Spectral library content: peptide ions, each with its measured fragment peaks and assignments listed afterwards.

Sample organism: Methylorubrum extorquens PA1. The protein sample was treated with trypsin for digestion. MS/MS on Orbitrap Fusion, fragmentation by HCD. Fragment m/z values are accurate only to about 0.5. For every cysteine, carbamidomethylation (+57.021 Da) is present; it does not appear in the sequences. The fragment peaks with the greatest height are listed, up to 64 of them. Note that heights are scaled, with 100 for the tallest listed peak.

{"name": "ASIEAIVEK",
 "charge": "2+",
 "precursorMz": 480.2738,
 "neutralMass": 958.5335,
 "mass": [129.10,130.12,131.13,141.08,159.15,173.16,175.12,185.18,187.19,201.19,215.05,227.14,228.11,243.18,254.11,255.15,256.16,257.99,270.22,272.15,273.13,276.08,284.21,300.14,301.18,314.07,319.08,347.25,357.12,369.03,375.25,401.22,406.19,413.40,414.39,415.33,428.33,430.28,434.36,462.31,472.28,484.38,486.03,488.38,524.35,529.27,542.25,546.24,547.19,559.31,560.23,575.27,613.50,654.54,659.41,660.36,661.32,671.69,688.43,689.31,801.50,802.38,845.57,846.48],
 "I": [8,8,32,49,40,42,10,20,13,12,11,7,7,22,25,14,10,21,6,47,14,26,8,34,7,16,10,13,7,6,24,12,6,7,11,16,6,8,9,18,8,16,6,6,6,6,7,38,10,50,10,17,24,7,65,39,11,7,100,15,24,8,8,10],
 "label": ["y1-H2O","y1-NH3","a2","b2-H2O","b2","","","","","","","","","","b3-H2O","","","","","b3","","y2","","","","","","","","","y3","b4","","","","","","","","","b5","","","y4","","","y5-NH3","","","y5","y5+i","","","","","","","","y6","y6+i","y7","y7+i","",""]}
Assignment confidence: high, 99%

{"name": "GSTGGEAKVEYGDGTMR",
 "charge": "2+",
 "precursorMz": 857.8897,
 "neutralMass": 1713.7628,
 "mass": [129.18,175.03,204.16,216.17,296.88,325.12,342.21,345.27,400.04,401.39,402.35,413.26,450.38,453.11,464.26,465.07,489.06,524.19,525.46,542.08,560.23,576.62,598.42,606.71,614.28,618.33,624.33,630.08,636.38,652.38,664.43,669.27,686.80,692.05,697.43,703.88,717.29,722.52,735.54,758.28,769.50,778.58,785.60,787.48,799.41,800.31,810.40,820.69,839.74,840.43,849.14,859.91,916.47,918.07,928.40,929.50,972.52,1027.47,1028.51,1155.59,1226.69,1227.63,1251.58,1412.58],
 "I": [14,13,15,13,10,17,14,18,15,55,23,17,19,10,88,28,17,30,10,16,15,11,12,29,15,12,19,17,41,15,12,12,10,11,15,22,12,10,29,11,13,30,23,31,57,12,11,23,18,15,81,17,16,10,83,24,11,100,33,39,34,13,32,11],
 "label": ["","y1","","","","","b5-H2O","","","","","","","","y4","y4+i","","","","","b7","","","","","y6-H2O","","","y6","","","","","","","","","","y14(2+)","","b9-H2O","","","b9","y7","y7+i","","","","","precursor-H2O(2+)","","b10","","y8","y8+i","","y9","y9+i","y10","y11","y11+i","b13","y13"]}
Assignment confidence: high, 99%

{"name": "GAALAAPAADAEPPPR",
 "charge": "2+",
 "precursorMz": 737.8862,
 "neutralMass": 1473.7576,
 "mass": [120.19,143.11,155.08,171.14,200.11,201.08,204.10,242.37,243.16,256.16,271.13,272.13,282.66,285.16,311.20,313.14,314.13,328.61,339.22,342.13,353.42,359.19,384.13,409.60,410.32,412.89,416.56,426.24,427.39,455.36,466.18,478.00,499.25,511.01,537.01,545.61,571.51,612.88,627.03,627.91,644.16,645.84,656.13,666.29,667.30,701.26,705.93,713.29,719.43,720.40,781.48,789.31,834.84,852.58,885.52,904.51,914.69,915.80,933.42,972.92,977.87,1020.50,1021.58,1091.57],
 "I": [12,9,10,13,37,12,11,10,10,18,22,10,14,15,10,31,15,26,20,30,13,21,17,12,26,13,12,13,13,38,59,12,13,54,27,11,16,14,10,11,10,12,11,17,17,12,12,13,10,17,14,18,28,21,17,10,13,10,12,10,10,100,38,14],
 "label": ["","","","","b3","","","","","","","","","a4","","b4","","","","","","","b5","","","","","","","b6","y4","","","y10(2+)","","","","","","","","","","y6","","","","","","","y7","","","y8","","","","","","","","y10","y10+i","y11"]}
Assignment confidence: high, 99%

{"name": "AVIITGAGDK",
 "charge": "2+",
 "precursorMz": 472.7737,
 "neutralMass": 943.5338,
 "mass": [127.18,129.16,143.12,147.12,155.11,157.09,158.05,166.01,171.13,175.10,187.17,199.06,209.07,227.20,230.10,239.19,257.66,284.19,301.10,319.17,353.78,356.13,373.43,375.15,378.68,381.46,385.04,385.91,387.76,398.65,410.31,426.14,441.91,446.56,447.26,455.12,457.42,459.18,464.14,469.49,493.14,502.34,511.26,514.44,536.65,545.40,548.34,549.22,560.00,574.40,589.07,615.29,617.48,620.08,623.77,624.87,626.37,645.98,653.80,661.40,662.51,774.51,775.43,780.49],
 "I": [20,25,100,13,9,8,7,26,41,27,7,39,8,12,13,9,13,29,8,9,7,13,9,10,11,10,8,8,8,11,49,12,16,18,18,13,11,18,25,11,9,24,11,12,7,7,65,16,88,7,15,35,31,10,11,11,9,7,10,38,10,43,12,16],
 "label": ["","y1-H2O","a2","y1","","","","","b2","","","","","","","","","b3","y3-H2O","y3","","","","","","","","","y8(2+)","","","","","","y5","","","","","","","","","","","","y6","y6+i","","","","","","","","","b7","","","y7","y7+i","y8","y8+i","b9-H2O"]}
Assignment confidence: high, 99%

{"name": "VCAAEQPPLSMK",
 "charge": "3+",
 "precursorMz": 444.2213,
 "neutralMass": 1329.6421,
 "mass": [127.20,129.17,130.13,133.06,142.17,143.22,147.19,157.06,168.96,175.18,183.15,186.12,187.12,188.16,199.15,200.13,201.17,215.16,227.18,231.98,240.13,244.23,260.14,272.13,287.11,298.23,303.10,304.18,331.09,336.74,341.04,356.28,357.29,365.18,371.19,382.20,393.22,402.13,419.23,432.09,464.70,473.01,478.40,512.44,530.40,531.25,532.24,558.60,561.32,570.37,575.32,576.17,628.06,643.36,654.48,661.37,662.38,672.44,673.43,696.76,732.05,774.51,775.45,928.53],
 "I": [5,9,8,7,10,14,11,7,5,19,7,5,47,5,56,9,12,11,11,8,10,6,10,5,13,5,10,42,15,29,7,6,6,9,7,23,5,16,7,10,12,6,5,8,6,9,14,100,7,8,24,7,13,11,7,69,14,31,12,8,6,15,6,6],
 "label": ["","y1-H2O","","","","","y1","","","","y3(2+)","","","","","","","","","","","","b2","","","","a3","","b3","y6(2+)","","","","y3","","","","b4","","","","","y4","","","b5","","","","","y5","y5+i","","","","","","y6","y6+i","","","","",""]}
Assignment confidence: high, 99%